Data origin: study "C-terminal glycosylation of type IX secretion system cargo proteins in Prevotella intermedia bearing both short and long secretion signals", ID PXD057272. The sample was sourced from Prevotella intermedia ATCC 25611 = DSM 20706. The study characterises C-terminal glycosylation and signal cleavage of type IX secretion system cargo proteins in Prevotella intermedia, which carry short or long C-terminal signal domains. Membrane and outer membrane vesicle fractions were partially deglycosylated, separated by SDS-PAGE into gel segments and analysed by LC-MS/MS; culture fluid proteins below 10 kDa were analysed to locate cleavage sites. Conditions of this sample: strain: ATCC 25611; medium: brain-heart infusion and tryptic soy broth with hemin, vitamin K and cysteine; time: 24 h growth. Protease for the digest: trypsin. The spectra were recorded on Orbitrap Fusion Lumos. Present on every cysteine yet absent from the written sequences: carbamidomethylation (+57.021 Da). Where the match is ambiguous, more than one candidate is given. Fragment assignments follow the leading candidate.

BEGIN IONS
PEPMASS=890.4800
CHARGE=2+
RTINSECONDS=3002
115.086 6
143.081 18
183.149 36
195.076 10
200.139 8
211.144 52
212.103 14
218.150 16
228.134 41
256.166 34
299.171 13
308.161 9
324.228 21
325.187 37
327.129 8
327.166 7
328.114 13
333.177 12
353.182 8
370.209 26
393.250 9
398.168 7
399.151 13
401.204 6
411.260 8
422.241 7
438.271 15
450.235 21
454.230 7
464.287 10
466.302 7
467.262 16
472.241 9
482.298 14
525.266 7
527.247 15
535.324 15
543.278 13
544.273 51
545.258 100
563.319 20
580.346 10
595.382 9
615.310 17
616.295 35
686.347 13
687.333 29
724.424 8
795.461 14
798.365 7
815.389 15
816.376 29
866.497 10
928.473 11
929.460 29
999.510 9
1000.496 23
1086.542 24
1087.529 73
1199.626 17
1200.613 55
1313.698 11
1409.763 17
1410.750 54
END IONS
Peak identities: {"218.15": "y2 +AK", "333.18": "y3 +D", "545.26": "y5 +PN[+0.9840]", "616.30": "y6 +A", "687.33": "y7 +A", "816.38": "y8 +E", "929.46": "y9 +I", "1000.50": "y10 +A", "1087.53": "y11 +S", "544.27": "y11^2", "1200.61": "y12 +I", "1313.70": "y13 +I", "1410.75": "y14 +P", "143.08": "b2 +AA", "256.17": "b3 +L", "370.21": "b4 +N", "467.26": "b5 +P", "580.35": "b6 +I", "200.14": "y2-H2O", "527.25": "y5-H2O", "798.37": "y8-H2O", "353.18": "b4-NH3", "450.24": "b5-NH3", "563.32": "b6-NH3", "115.09": "a2", "183.15": "internal PI-CO", "211.14": "internal PI", "212.10": "internal NP", "228.13": "internal LN", "299.17": "internal ALN", "324.23": "internal PII", "325.19": "internal LNP", "328.11": "internal PN[+0.9840]D", "399.15": "internal APN[+0.9840]D", "401.20": "internal SAIE", "411.26": "internal PIIS", "438.27": "internal LNPI", "482.30": "internal PIISA", "595.38": "internal PIISAI"}
ID: AALNPIISAIEAAPN[+0.9840]DAK
Probability correct: 90%
Modified residues: deamidation on N15 | Chemical formula: C78H130N20O27 | Precursor error: +2.3 ppm | Share of listed intensity explained: 78% | Bond coverage: 14 of 17 | Order not fixed by the main ion series: P14-N15, A17-K18